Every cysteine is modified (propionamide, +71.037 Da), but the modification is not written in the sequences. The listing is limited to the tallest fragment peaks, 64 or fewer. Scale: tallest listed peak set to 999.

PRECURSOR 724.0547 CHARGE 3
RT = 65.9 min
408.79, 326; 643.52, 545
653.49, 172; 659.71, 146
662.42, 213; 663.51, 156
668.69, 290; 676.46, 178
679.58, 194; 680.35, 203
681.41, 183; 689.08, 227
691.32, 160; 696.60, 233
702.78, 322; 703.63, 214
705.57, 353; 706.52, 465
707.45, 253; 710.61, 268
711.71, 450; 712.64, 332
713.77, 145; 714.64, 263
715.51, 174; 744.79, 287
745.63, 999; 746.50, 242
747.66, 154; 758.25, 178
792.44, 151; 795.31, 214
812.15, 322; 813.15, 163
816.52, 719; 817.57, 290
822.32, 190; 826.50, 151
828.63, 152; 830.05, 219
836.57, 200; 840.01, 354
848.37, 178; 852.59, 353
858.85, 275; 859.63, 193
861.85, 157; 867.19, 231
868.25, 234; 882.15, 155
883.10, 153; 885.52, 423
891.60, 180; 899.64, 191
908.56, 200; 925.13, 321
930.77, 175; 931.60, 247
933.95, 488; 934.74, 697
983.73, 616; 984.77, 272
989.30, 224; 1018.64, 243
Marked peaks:
y5 662.42
y7 +PG 816.52
y7(2+) 408.79
y8 +D 931.60
y9 +S 1018.64
y12(2+) +PGI 643.52
y17(2+) 858.85
y18(2+) +V 908.56
b18(2+) 828.63
b10 or b19(2+) 885.52
y7 isotope 817.57
Leading candidate: AVALVSDAGTPGISDPGFNLIR
Match confidence: 0.90
Calculated monoisotopic mass: 2169.1430 Da; Precursor error: -0.3 ppm; Observed mass: 2169.142 Da

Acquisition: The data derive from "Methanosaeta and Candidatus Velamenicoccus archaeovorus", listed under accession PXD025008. Experimental condition: run type: fraction series; organism: Methanosaeta and Candidatus Velamenicoccus archaeovorus (enrichment culture); material: cells; medium: methanogenic medium with limonene as carbon source; fraction: gel slice 10. Enzymatic digestion was performed using trypsin. Acquisition details: instrument LTQ Orbitrap Velos, fragmentation CID. Fragments were measured at unit resolution, so match them within 0.5 m/z.